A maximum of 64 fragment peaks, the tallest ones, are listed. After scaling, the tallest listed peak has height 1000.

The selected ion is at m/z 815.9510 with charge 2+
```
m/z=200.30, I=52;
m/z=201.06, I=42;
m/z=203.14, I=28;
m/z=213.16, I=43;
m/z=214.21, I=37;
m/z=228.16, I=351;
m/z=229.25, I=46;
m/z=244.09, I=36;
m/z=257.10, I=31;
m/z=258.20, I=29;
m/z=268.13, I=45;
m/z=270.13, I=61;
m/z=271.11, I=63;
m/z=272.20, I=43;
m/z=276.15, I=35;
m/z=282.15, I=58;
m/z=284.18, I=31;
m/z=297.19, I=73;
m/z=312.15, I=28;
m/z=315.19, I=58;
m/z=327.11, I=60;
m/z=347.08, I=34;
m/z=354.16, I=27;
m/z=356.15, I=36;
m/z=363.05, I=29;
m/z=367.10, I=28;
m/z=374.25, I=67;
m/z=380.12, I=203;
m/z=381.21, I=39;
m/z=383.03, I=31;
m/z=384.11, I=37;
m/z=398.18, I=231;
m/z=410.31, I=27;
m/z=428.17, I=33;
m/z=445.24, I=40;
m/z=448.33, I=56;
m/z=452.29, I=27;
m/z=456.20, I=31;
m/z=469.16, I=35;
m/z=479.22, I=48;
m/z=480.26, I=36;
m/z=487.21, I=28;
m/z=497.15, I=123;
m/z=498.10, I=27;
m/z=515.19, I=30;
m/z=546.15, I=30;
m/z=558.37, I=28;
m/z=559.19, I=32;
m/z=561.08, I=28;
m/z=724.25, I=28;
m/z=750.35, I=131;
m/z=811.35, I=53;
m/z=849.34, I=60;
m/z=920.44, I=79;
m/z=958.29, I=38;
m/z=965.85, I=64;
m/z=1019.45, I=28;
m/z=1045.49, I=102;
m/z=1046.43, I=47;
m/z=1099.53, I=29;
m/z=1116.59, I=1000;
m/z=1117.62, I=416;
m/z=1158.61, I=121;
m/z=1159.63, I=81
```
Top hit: NLSTVPVAVGFGISNR
Probability correct: 0.99
Close rivals: none found
Precursor error: +2.2 ppm | Intensity explained: 54% | Backbone bonds with an ion: 6 of 15 | Source protein: Tryptophan synthase alpha chain (trpA, P07601) | Position in protein: 195-210 | Organism: Bacillus subtilis | Order not fixed by the main ion series: N1-L2, T4-V5, V7-A8, G10-R16
Fragment matches:
1116.59,y11
1117.62,y11 13C
228.16,b2
398.18,b4-H2O
750.35,y7
497.15,b5-H2O
297.19,b3-H2O
271.11,y2-H2O
849.34,y8
315.19,b3
515.19,b5
1099.53,y11-NH3
487.21,a5
1019.45,y10
498.10,b5-H2O 13C

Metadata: Sample species: Bacillus subtilis subsp. subtilis NCIB 3610 = ATCC 6051 = DSM 10. Recorded for this sample: strain: NCIB 3610; material: pellicle biofilm cells; time: 28 h. The protein sample was treated with trypsin for digestion. Ion dissociation was performed by HCD. Fragments were measured at unit resolution, so match them within 0.5 m/z.